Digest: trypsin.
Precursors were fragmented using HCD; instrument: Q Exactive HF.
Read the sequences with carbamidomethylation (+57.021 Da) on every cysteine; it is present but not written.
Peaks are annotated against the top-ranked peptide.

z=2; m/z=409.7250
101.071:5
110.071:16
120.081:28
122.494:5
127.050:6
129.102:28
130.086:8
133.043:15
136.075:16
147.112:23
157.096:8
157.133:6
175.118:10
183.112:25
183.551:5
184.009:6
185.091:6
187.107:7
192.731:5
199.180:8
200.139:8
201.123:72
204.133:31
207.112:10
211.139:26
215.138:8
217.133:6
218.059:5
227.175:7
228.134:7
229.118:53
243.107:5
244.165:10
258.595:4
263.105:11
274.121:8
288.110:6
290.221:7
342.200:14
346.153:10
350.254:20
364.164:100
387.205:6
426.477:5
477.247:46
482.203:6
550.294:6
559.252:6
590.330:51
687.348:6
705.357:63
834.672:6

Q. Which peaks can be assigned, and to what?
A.
ion	m/z
y1 +K	147.11
y2 +G	204.13
y3 +C	364.16
y4 +L	477.25
y5 +L	590.33
y6 +D	705.36
b2 +LD	229.12
b3 +L	342.20
y1-H2O	129.10
y1-NH3	130.09
y2-NH3	187.11
y3-H2O	346.15
y6-H2O	687.35
a2	201.12
int(LL-CO)	199.18
int(CG)	218.06
int(LL)	227.18
int(LC)	274.12
int(LLC)	387.21
Imm-C(cam)	133.04

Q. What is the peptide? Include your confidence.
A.
1. LDLLCGK [very high, 99%]

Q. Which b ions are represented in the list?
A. b2 and b3.